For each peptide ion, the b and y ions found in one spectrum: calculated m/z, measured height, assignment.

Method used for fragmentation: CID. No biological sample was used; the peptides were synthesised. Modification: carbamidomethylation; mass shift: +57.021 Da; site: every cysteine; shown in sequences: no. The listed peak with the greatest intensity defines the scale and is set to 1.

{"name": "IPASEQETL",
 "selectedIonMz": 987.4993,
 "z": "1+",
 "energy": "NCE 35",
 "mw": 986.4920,
 "peaks": [
  {"x": 369.213, "height": 0.04, "ion": "b4"},
  {"x": 490.251, "height": 0.04, "ion": "y4"},
  {"x": 498.256, "height": 0.21, "ion": "b5"},
  {"x": 619.293, "height": 0.02, "ion": "y5"},
  {"x": 626.314, "height": 0.41, "ion": "b6"},
  {"x": 706.325, "height": 0.07, "ion": "y6"},
  {"x": 755.357, "height": 1.00, "ion": "b7"},
  {"x": 777.362, "height": 0.04, "ion": "y7"},
  {"x": 856.405, "height": 0.70, "ion": "b8"},
  {"x": 874.415, "height": 0.54, "ion": "y8"}
]}

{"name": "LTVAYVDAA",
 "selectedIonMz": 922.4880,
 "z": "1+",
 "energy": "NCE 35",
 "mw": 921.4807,
 "peaks": [
  {"x": 385.245, "height": 0.05, "ion": "b4"},
  {"x": 538.251, "height": 0.13, "ion": "y5"},
  {"x": 548.308, "height": 0.29, "ion": "b5"},
  {"x": 609.288, "height": 0.16, "ion": "y6"},
  {"x": 647.376, "height": 0.61, "ion": "b6"},
  {"x": 708.356, "height": 0.11, "ion": "y7"},
  {"x": 762.403, "height": 0.76, "ion": "b7"},
  {"x": 833.440, "height": 1.00, "ion": "b8"}
]}

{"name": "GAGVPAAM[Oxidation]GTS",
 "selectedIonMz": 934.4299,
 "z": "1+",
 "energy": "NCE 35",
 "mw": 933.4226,
 "peaks": [
  {"x": 411.154, "height": 0.01, "ion": "y4"},
  {"x": 482.192, "height": 0.03, "ion": "y5"},
  {"x": 524.283, "height": 0.04, "ion": "b7"},
  {"x": 650.281, "height": 1.00, "ion": "y7"},
  {"x": 671.318, "height": 0.09, "ion": "b8"},
  {"x": 728.340, "height": 0.04, "ion": "b9"},
  {"x": 749.350, "height": 0.04, "ion": "y8"},
  {"x": 806.371, "height": 0.07, "ion": "y9"},
  {"x": 829.387, "height": 0.28, "ion": "b10"}
]}

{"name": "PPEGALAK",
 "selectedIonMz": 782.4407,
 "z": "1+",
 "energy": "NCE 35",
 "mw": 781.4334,
 "peaks": [
  {"x": 324.155, "height": 0.22, "ion": "b3"},
  {"x": 331.234, "height": 0.04, "ion": "y3"},
  {"x": 381.177, "height": 0.10, "ion": "b4"},
  {"x": 402.271, "height": 0.03, "ion": "y4"},
  {"x": 452.214, "height": 0.36, "ion": "b5"},
  {"x": 459.293, "height": 0.25, "ion": "y5"},
  {"x": 565.298, "height": 0.82, "ion": "b6"},
  {"x": 588.335, "height": 0.17, "ion": "y6"},
  {"x": 636.335, "height": 1.00, "ion": "b7"},
  {"x": 685.388, "height": 0.47, "ion": "y7"}
]}

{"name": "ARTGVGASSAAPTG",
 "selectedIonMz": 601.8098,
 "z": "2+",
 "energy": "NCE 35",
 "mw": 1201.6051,
 "peaks": [
  {"x": 274.140, "height": 0.38, "ion": "y3"},
  {"x": 345.177, "height": 0.06, "ion": "y4"},
  {"x": 465.244, "height": 0.04, "ion": "b11^2"},
  {"x": 485.283, "height": 0.03, "ion": "b5"},
  {"x": 503.246, "height": 0.01, "ion": "y6"},
  {"x": 513.770, "height": 0.05, "ion": "b12^2"},
  {"x": 542.305, "height": 0.02, "ion": "b6"},
  {"x": 564.294, "height": 0.15, "ion": "b13^2"},
  {"x": 566.291, "height": 0.01, "ion": "y13^2"},
  {"x": 590.278, "height": 0.03, "ion": "y7"},
  {"x": 613.342, "height": 0.05, "ion": "b7"},
  {"x": 700.374, "height": 0.04, "ion": "b8"},
  {"x": 718.337, "height": 0.02, "ion": "y9"},
  {"x": 787.406, "height": 0.04, "ion": "b9"},
  {"x": 858.443, "height": 0.14, "ion": "b10"},
  {"x": 929.480, "height": 1.00, "ion": "b11"},
  {"x": 975.474, "height": 0.02, "ion": "y12"}
]}

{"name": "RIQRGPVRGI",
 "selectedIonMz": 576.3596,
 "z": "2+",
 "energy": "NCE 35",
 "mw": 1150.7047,
 "peaks": [
  {"x": 270.192, "height": 0.02, "ion": "b2"},
  {"x": 345.224, "height": 0.02, "ion": "y3"},
  {"x": 398.251, "height": 0.07, "ion": "b3"},
  {"x": 404.251, "height": 0.01, "ion": "b7^2"},
  {"x": 441.767, "height": 0.02, "ion": "y8^2"},
  {"x": 444.293, "height": 0.02, "ion": "y4"},
  {"x": 482.302, "height": 0.71, "ion": "b8^2"},
  {"x": 498.309, "height": 0.27, "ion": "y9^2"},
  {"x": 510.812, "height": 1.00, "ion": "b9^2"},
  {"x": 541.346, "height": 0.10, "ion": "y5"},
  {"x": 554.352, "height": 0.70, "ion": "b4"},
  {"x": 598.367, "height": 0.33, "ion": "y6"},
  {"x": 611.374, "height": 0.04, "ion": "b5"},
  {"x": 708.426, "height": 0.01, "ion": "b6"},
  {"x": 754.468, "height": 0.05, "ion": "y7"},
  {"x": 807.495, "height": 0.04, "ion": "b7"},
  {"x": 995.611, "height": 0.07, "ion": "y9"}
]}